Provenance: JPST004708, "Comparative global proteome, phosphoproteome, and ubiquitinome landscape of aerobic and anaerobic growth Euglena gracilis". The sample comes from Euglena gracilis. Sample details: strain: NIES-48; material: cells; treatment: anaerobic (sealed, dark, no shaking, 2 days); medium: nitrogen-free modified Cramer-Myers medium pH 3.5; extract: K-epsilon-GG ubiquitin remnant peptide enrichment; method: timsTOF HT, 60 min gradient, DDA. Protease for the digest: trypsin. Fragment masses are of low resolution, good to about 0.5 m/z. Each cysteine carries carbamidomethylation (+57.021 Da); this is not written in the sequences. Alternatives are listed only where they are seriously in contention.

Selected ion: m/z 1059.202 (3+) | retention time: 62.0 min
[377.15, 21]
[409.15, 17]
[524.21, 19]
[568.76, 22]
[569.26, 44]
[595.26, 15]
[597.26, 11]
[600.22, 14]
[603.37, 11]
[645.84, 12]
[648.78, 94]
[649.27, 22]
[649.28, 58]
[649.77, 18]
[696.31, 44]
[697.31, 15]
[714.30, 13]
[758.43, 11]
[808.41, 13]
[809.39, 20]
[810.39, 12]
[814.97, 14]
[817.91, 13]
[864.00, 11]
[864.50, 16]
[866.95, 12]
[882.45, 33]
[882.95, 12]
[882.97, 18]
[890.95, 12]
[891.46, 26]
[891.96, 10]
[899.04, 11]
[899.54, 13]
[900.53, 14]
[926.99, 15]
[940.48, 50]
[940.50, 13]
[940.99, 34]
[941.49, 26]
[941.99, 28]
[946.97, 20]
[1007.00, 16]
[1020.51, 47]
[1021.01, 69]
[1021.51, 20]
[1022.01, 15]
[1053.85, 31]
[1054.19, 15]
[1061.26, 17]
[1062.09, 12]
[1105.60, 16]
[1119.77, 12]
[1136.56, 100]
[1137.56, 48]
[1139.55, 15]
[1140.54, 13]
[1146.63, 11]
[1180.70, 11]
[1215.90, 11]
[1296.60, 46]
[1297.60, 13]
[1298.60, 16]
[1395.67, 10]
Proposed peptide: KYVVLFFYPLDFTFVCPTEITAFSDR
Match confidence: 0.90
Modified residues: only the fixed ones
Calculated monoisotopic mass: 3174.5776 Da
Explained intensity: 50%
Cleavages seen: 11 of 25
Protein: thioredoxin-dependent peroxiredoxin (prx2, W8VVL3)
Residues: 169-194
Measured neutral mass: 3174.584 Da
Order not shown by the fragments: K1-L5, F6-T13, P17-T18, S24-R26
Labelled peaks: y(3) (377.15) | y(4) (524.21) | y(5) (595.26) | y(6) (696.31) | y(7) (809.39) | y(10) (1136.56) | y(10)^2+ (569.26) | y(11) (1296.60) | y(11)^2+ (648.78) | y(12) (1395.67) | b(5) (603.37) | b(13)^2+ (817.91) | b(14)^2+ (891.46) | b(15)^2+ (940.48) | b(16)^2+ (1021.01) | b(18)^2+ (1119.77) | b(13)-18^2+ (808.41) | b(14)-18^2+ or b(14)-17^2+ (882.45) | y(6) isotope (697.31) | y(7) isotope (810.39) | y(10) isotope (1137.56) | y(11) isotope (1297.60)